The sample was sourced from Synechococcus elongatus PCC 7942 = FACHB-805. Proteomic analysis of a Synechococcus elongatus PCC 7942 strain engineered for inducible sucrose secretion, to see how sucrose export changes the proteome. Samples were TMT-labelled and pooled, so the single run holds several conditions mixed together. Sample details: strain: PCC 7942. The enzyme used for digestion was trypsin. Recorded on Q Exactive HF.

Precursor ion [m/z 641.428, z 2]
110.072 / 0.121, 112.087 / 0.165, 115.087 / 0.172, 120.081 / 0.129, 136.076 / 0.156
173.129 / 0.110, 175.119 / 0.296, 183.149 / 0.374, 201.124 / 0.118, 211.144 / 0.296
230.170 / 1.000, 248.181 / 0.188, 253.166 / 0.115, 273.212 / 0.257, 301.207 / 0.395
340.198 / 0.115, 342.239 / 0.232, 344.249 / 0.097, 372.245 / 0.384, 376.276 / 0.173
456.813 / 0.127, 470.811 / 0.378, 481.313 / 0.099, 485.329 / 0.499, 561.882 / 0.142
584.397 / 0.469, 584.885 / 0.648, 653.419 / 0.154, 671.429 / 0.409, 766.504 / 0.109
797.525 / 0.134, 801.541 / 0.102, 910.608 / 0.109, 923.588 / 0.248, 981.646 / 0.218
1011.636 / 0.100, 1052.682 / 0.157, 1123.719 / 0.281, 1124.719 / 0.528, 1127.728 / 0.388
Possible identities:
1. [+229.1629]-AALVSLRPLL, 99%
Bonds covered: 6 of 9
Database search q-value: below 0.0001
Protein match: Hfq-related domain-containing protein (Synpcc7942_1926, Q31LW3)
Residues: 88-97
Neutral mass: 1280.841 Da
Residues whose order the peaks leave open: L6-R7, P8-L10
Ion assignments: 230.170 -> whole tag, 485.329 -> b3, 584.397 -> b4, 671.429 -> b5, 301.207 -> b1, 372.245 -> b2, 470.811 -> b7++, 183.149 -> int PL-CO, 211.144 -> int PL, 273.212 -> a1, 923.588 -> b7-NH3, 342.239 -> y3, 981.646 -> y9, 112.087 -> imm(R-NH3), 653.419 -> b5-H2O, 797.525 -> y7, 201.124 -> int SL, 173.129 -> int SL-CO, 766.504 -> b6-H2O, 910.608 -> y8, 481.313 -> y4-NH3, 344.249 -> a2